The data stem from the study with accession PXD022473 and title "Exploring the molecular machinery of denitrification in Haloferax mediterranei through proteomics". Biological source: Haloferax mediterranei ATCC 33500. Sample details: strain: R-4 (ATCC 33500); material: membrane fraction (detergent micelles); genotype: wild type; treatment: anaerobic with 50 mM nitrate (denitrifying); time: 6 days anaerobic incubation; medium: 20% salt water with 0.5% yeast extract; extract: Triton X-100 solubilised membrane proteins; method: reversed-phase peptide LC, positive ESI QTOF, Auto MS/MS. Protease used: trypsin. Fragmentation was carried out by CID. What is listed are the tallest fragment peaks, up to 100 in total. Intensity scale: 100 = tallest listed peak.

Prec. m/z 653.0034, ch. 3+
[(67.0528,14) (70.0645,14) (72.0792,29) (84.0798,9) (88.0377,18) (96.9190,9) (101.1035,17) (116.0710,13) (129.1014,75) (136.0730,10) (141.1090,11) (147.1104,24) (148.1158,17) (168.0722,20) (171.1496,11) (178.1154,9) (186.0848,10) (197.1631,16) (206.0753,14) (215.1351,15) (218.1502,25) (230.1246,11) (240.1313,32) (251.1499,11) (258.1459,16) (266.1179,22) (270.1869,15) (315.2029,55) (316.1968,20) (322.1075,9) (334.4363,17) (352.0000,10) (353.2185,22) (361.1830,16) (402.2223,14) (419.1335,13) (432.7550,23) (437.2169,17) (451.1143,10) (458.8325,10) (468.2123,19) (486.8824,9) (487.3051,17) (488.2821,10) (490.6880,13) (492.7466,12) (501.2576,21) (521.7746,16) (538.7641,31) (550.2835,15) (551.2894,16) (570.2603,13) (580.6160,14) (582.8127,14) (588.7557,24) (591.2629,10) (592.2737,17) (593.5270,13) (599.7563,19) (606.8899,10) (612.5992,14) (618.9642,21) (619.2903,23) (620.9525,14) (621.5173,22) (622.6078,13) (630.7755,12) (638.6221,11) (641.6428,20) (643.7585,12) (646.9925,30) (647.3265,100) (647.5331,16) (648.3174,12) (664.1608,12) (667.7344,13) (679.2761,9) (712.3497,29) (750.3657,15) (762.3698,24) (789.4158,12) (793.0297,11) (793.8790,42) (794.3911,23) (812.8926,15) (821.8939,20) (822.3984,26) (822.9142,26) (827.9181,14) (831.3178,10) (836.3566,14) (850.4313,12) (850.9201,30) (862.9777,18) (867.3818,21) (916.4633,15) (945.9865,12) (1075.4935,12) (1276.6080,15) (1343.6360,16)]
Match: EKLYELDSDIHLADPAK
Conf.: very high, 99%
PTMs: none
Formula: C87H137N21O30
Theoretical neutral mass: 1955.9840 Da
Mass error: +2.2 ppm
Intensity explained: 36%
Bonds covered: 9 of 16
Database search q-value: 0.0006
From protein: ABC transporter substrate-binding protein (HFX_1687, I3R583)
Residues: 130-146
Order not fixed by the main ion series: E1-K2, E5-D9, I10-H11, A13-D14
Labelled peaks: y1 147.11 | y2 218.15 | y3 315.20 | y5 501.26 | y8^2 432.76 | y13^2 712.35 | y14^2 793.88 | y15^2 850.43 | b2 258.15 | b11 1343.64 | b14^2 821.89 | y1-18 129.10 | b2-18 240.13 | b3-18 353.22 | b7-18^2 437.22 | b9-18 1075.49 | b14-18^2 812.89 | parent-18^3 646.99 | parent-17^3 647.33 | imm. P 70.06 | imm. K-17 84.08 | imm. D 88.04 | imm. Y 136.07 | b14^2 M+1 822.40